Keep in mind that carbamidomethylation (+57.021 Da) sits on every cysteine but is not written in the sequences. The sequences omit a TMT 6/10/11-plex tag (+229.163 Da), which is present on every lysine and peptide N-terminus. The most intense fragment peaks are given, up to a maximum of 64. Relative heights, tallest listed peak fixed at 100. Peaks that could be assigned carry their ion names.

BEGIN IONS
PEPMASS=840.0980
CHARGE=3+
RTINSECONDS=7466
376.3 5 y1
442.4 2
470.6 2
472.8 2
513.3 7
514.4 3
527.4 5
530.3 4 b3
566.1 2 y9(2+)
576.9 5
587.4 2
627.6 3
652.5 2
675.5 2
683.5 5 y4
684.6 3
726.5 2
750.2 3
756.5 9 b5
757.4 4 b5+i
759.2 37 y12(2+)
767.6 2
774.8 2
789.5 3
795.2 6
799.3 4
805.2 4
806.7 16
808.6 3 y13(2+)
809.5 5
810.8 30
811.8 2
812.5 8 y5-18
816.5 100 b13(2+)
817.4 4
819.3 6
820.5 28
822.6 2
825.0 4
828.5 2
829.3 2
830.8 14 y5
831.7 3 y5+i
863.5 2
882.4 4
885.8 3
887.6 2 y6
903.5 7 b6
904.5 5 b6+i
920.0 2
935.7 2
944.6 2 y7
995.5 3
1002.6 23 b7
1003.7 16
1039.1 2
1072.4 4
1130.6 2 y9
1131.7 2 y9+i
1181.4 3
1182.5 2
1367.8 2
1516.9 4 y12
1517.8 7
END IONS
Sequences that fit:
* NVSPEFVPCEGEGGFGLHK	confident, 99%
Molecular formula: C107[13C]8H174N26[15N]2O33S
Monoisotopic mass: 2517.2728 Da
Precursor mass error: -0.2 ppm
Cleavages seen: 10 of 18
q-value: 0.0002
From protein: Centrosomal protein of 152 kDa (CEP152, O94986)
Protein positions: 1459-1477
Residues the ladder does not order: N1-S3, P4-E5, P8-E10, G11-E12, G16-H18

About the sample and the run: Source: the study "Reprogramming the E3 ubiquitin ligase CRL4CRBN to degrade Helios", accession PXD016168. organism=Homo sapiens. Recorded for this sample: run type: fraction series; strain: Jurkat; material: cells; health: T-cell acute lymphoblastic leukemia cell line; time: 4 hours; tmt channels: vehicle (DMSO) x3, ALV1 1 µM, ALV2 1 µM; fraction: 18. The protease used was trypsin. Acquisition: CID on Orbitrap Fusion Lumos. MS2 resolution: low (0.5 m/z tolerance).